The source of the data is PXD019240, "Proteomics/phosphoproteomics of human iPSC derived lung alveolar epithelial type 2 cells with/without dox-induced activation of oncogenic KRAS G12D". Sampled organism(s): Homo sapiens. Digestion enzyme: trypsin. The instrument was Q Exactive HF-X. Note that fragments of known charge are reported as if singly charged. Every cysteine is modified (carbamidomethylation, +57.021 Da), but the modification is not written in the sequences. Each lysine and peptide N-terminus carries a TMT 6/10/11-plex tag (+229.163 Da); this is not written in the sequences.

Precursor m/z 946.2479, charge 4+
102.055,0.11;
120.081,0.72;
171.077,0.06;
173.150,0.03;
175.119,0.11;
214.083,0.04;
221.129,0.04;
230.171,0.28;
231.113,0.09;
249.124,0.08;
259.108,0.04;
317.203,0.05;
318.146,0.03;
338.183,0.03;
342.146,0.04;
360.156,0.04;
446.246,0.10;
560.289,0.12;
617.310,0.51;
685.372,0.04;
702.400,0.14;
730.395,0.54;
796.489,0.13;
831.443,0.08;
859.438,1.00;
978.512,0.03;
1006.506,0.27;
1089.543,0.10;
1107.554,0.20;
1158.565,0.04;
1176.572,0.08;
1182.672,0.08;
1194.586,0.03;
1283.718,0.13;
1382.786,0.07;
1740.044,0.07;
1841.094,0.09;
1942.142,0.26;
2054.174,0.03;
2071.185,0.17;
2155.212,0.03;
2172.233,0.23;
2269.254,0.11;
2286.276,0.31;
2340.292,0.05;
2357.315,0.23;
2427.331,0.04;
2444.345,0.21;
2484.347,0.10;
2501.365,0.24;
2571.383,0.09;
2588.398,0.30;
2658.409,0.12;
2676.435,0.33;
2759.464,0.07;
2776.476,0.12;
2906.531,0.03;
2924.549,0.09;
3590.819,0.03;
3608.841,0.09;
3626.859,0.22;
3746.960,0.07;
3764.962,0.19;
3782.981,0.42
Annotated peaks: 175.119: y1 +R, 338.183: y2 +Y, 796.489: y4 +TK, 1182.672: y8, 1283.718: y9 +T, 1382.786: y10 +V, 1740.044: y11 +K, 1841.094: y12 +T, 1942.142: y13 +T, 2071.185: y14 +E, 2172.233: y15 +T, 2286.276: y16 +N, 2357.315: y17 +A, 2444.345: y18 +S, 2501.365: y19 +G, 2588.398: y20 +S, 2776.476: y22 +TS, 317.203: b1 +S, 446.246: b2 +E, 560.289: b3 +N, 617.310: b4 +G, 730.395: b5 +L, 859.438: b6 +E, 1006.506: b7 +F, 1107.554: b8 +T, 1194.586: b9 +S, 2054.174: y14-NH3, 2155.212: y15-NH3, 2269.254: y16-NH3, 2340.292: y17-NH3, 2427.331: y18-NH3, 2484.347: y19-NH3, 2571.383: y20-NH3, 2658.409: y21-NH3, 2759.464: y22-NH3, 2906.531: y23-NH3, 1089.543: b8-H2O, 1176.572: b9-H2O, 3590.819: b28-NH3, 702.400: a5, 831.443: a6, 978.512: a7, 221.129: FT-CO internal, 231.113: FT-H2O internal, 249.124: FT internal, 102.055: imm E, 120.081: imm F, 230.171: intact tag
Rank 1: SENGLEFTSSGSANTETTKVTGSLETKYR
Estimated confidence: 0.99
PTMs: only the fixed ones | Monoisotopic mass: 3780.9626 Da | Share of listed intensity explained: 82% | Bond coverage: 24 of 28 | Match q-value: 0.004 | Protein match: Non-selective voltage-gated ion channel VDAC1 (VDAC1, P21796) | Residues: 35-63 | Taxon: Homo sapiens | Observed mass: 3780.962 Da | Order taken from the database: G22-E25, T26-K27